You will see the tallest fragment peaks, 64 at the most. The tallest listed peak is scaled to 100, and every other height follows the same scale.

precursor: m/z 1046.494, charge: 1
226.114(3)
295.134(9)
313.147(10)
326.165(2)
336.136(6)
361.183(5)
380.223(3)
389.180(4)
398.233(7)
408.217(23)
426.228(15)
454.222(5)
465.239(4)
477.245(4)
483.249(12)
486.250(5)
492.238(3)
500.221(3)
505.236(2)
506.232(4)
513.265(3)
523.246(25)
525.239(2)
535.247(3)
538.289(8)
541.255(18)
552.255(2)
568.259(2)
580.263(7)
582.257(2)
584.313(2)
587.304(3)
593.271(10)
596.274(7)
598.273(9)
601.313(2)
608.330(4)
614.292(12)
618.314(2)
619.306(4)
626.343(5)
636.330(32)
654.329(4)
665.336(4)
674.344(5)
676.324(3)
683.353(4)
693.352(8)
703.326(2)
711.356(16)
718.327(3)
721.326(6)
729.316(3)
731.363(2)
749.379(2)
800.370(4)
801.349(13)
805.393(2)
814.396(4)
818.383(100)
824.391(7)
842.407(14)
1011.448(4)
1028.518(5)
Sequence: DLPQSIGMW
Assignment confidence: 0.99
Explained intensity: 69%
Backbone bonds with an ion: 7 of 8
Residues the ladder does not order: D1-L2
What each peak is:
  226.11 internal PQ
  295.13 internal PQS-H2O
  313.15 internal PQS
  326.17 b3
  336.14 y2
  389.18 internal SIGM
  426.23 a4
  454.22 b4
  483.25 internal PQSIG
  506.23 y4
  513.27 a5
  523.25 b5-H2O
  541.26 b5
  593.27 y5
  614.29 internal PQSIGM
  626.34 a6
  636.33 b6-H2O
  654.33 b6
  693.35 b7-H2O
  703.33 y6-H2O
  711.36 b7
  721.33 y6
  800.37 y7-H2O
  801.35 y7-NH3
  814.40 a8
  818.38 y7
  824.39 b8-H2O
  842.41 b8

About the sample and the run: Taxon: Homo sapiens. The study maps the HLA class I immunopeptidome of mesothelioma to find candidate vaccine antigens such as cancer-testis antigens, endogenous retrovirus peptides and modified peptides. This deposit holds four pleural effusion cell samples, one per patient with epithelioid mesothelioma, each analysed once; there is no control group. Pleural effusion cells lysed; HLA class I complexes immunoprecipitated with W6/32 on Protein A resin, eluted with 10% acetic acid, filtered through a 5 kDa cutoff; Evosep One Whisper 20 SPD, timsTOF Pro 2 DDA with iRT peptides. Sample conditions: material: pleural effusion cells; clinical group: epithelioid malignant pleural mesothelioma; extract: HLA class I peptides (W6/32 immunoprecipitation). The samples were not digested with a protease. Spectra from Bruker Daltonics timsTOF series.